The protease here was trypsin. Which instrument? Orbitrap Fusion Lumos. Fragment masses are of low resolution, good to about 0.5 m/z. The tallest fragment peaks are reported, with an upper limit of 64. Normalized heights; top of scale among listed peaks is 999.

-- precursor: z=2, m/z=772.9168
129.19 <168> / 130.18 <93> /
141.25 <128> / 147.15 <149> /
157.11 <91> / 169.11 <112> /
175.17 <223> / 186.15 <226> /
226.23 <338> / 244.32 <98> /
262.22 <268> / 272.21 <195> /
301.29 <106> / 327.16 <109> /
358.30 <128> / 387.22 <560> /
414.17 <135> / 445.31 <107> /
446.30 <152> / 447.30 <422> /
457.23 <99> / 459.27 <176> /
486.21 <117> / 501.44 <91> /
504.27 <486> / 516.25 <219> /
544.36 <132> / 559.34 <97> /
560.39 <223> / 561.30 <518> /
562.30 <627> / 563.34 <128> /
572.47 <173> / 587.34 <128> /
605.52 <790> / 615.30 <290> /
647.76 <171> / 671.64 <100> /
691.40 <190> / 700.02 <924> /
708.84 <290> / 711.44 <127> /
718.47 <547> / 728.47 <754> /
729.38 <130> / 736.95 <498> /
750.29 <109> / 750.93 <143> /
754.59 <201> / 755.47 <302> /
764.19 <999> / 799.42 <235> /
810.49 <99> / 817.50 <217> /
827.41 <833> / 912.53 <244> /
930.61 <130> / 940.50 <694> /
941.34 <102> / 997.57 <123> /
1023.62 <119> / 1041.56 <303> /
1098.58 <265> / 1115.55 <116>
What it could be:
1. RDDEVIVLTGK[+57.0215]DK (high)
Monoisotopic mass: 1543.8206 Da | Mass error: -1.0 ppm | Precursor neutral mass: 1543.819 Da | Stretches of unproven order: R1-D2
Fragment matches:
129.19: a1 or y1-H2O
147.15: y1
262.22: y2
272.21: b2
387.22: b3
447.30: y3
504.27: y4
516.25: b4
587.34: a5 or y5-H2O
605.52: y5
615.30: b5
700.02: b12^2
711.44: b6-NH3
718.47: y6
728.47: b6
729.38: b6 13C
764.19: p-H2O^2
799.42: a7 or y7-H2O
810.49: b7-NH3
817.50: y7
827.41: b7
912.53: a8 or y8-H2O
930.61: y8
940.50: b8
941.34: b8 13C
1023.62: b9-H2O
1041.56: b9
1098.58: b10